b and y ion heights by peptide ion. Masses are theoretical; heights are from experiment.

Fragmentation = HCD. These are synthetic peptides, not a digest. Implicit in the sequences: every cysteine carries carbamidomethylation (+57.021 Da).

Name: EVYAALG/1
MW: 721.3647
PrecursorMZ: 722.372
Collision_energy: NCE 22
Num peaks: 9
189.123 10 y2
229.118 20 b2
260.160 10 y3
331.198 40 y4
392.182 70 b3
463.219 210 b4
494.261 100 y5
534.256 819 b5
647.340 999 b6

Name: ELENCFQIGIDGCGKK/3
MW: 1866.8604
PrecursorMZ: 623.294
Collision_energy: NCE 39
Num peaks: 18
147.113 320 y1
243.134 130 b2
275.144 30 y5^2
275.208 100 y2
332.229 190 y3
332.658 40 y6^2
417.711 40 y8^2
474.253 50 y9^2
486.219 30 b4
492.260 110 y4
549.281 669 y5
646.250 70 b5
664.308 529 y6
777.392 140 y7
834.414 999 y8
947.498 370 y9
1075.556 70 y10
1222.625 70 y11

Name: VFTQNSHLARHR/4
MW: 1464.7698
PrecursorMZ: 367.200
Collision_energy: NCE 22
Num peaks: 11
175.119 90 y1
247.144 90 b2
326.704 30 y5^2
373.536 60 y9^3
395.233 50 y6^2
407.218 999 y10^3
438.749 120 y7^2
456.241 649 y11^3
495.771 689 y8^2
559.800 629 y9^2
610.324 320 y10^2

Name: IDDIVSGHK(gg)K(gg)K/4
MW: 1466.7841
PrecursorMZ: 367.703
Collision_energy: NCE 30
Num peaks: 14
147.113 110 y1
229.118 230 b2
344.145 649 b3
384.727 430 y4^2
389.251 100 y2
413.238 220 y5^2
456.754 999 y6^2
506.288 549 y7^2
562.830 80 y8^2
620.344 20 y9^2
631.389 180 y3
768.448 60 y4
825.469 70 y5
912.501 150 y6

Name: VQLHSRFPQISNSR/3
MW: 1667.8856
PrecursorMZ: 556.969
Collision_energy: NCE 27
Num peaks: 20
175.119 10 y1
228.134 270 b2
341.218 40 b3
361.209 20 b6^2
401.214 20 y7^2
434.743 30 b7^2
463.226 50 y4
478.277 20 b4
547.299 60 b9^2
552.799 40 y9^2
576.310 40 y5
596.315 360 y10^2
603.841 10 b10^2
664.845 689 y11^2
704.369 30 y6
721.387 999 y12^2
747.894 10 b13^2
785.416 110 y13^2
801.421 40 y7
868.479 10 b7

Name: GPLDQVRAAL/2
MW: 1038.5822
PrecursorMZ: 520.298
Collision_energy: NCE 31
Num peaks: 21
132.102 80 y1
155.081 619 b2
203.139 60 y2
268.166 170 b3
274.176 20 y3
383.193 180 b4
383.714 50 b7^2
419.233 110 b8^2
430.277 270 y4
443.261 10 y8^2
454.751 140 b9^2
491.788 320 y9^2
511.251 30 b5
529.346 290 y5
610.320 20 b6
657.404 380 y6
766.421 70 b7
772.431 999 y7
837.458 50 b8
885.515 470 y8
908.495 80 b9

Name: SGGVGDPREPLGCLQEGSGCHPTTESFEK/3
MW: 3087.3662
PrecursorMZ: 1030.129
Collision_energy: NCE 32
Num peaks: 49
145.061 25 b2
147.113 325 y1
202.082 150 b3
276.155 175 y2
301.151 150 b4
358.172 50 b5
423.224 75 y3
469.727 50 y8^2
473.199 250 b6
510.256 225 y4
538.256 100 y9^2
618.272 50 y10^2
639.298 75 y5
641.796 150 b13^2
646.782 50 y11^2
690.298 75 y12^2
698.338 75 b14^2
718.809 200 y13^2
726.353 50 b8
740.346 100 y6
762.367 75 b15^2
783.330 100 y14^2
826.888 75 b16^2
841.394 75 y7
847.360 50 y15^2
855.396 125 b9
903.902 25 y16^2
938.447 999 y8
1012.428 125 y18^2
1065.532 125 b11
1075.505 125 y9
1075.971 175 b21^2
1117.496 50 y20^2
1122.554 100 b12
1175.021 25 b23^2
1225.545 25 b24^2
1235.536 275 y10
1282.584 125 b13
1290.066 50 b25^2
1292.558 125 y11
1308.594 600 y23^2
1333.582 50 b26^2
1379.590 75 y12
1394.619 50 y25^2
1395.669 100 b14
1407.116 50 b27^2
1436.611 225 y13
1565.654 125 y14
1652.770 75 b16

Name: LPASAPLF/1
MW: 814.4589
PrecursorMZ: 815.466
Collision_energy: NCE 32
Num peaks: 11
211.144 799 b2
279.170 140 y2
282.181 240 b3
369.213 240 b4
376.223 999 y3
440.250 490 b5
447.260 130 y4
534.292 30 y5
537.303 70 b6
650.387 80 b7
702.382 140 y7

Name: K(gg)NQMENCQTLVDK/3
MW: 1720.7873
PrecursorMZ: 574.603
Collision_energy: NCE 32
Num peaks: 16
147.113 629 y1
262.140 999 y2
357.188 240 b2
361.208 619 y3
432.218 150 y7^2
474.292 420 y4
485.247 589 b3
575.340 919 y5
616.287 400 b4
683.310 370 y11^2
703.398 390 y6
745.330 390 b5
859.373 100 b6
863.429 250 y7
977.472 270 y8
1106.515 110 y9

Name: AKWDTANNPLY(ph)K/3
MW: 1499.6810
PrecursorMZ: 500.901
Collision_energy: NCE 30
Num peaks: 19
147.113 50 y1
200.139 130 b2
300.643 460 y4^2
357.665 20 y5^2
386.219 40 b3
390.142 330 y2
394.190 20 b7^2
414.686 10 y6^2
451.212 30 b8^2
501.246 160 b4
503.227 290 y3
600.279 999 y4
602.293 140 b5
673.330 130 b6
714.322 110 y5
715.329 30 y11^2
787.373 150 b7
828.365 60 y6
901.416 50 b8

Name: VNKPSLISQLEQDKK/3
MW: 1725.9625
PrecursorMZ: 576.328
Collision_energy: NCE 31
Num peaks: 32
147.113 193 y1
214.119 159 b2
275.208 363 y2
320.195 23 b6^2
342.214 45 b3
376.737 34 b7^2
380.714 57 y6^2
390.235 79 y3
420.253 23 b8^2
444.743 23 y7^2
484.282 23 b9^2
488.259 193 y8^2
518.293 170 y4
526.298 23 b5
544.801 57 y9^2
601.343 45 y10^2
639.382 363 b6
644.859 91 y11^2
647.336 397 y5
693.385 999 y12^2
752.466 114 b7
757.433 397 y13^2
760.420 409 y6
814.454 114 y14^2
839.499 45 b8
888.479 114 y7
967.557 57 b9
975.511 534 y8
1088.595 91 y9
1201.679 34 y10
1288.711 45 y11
1385.763 45 y12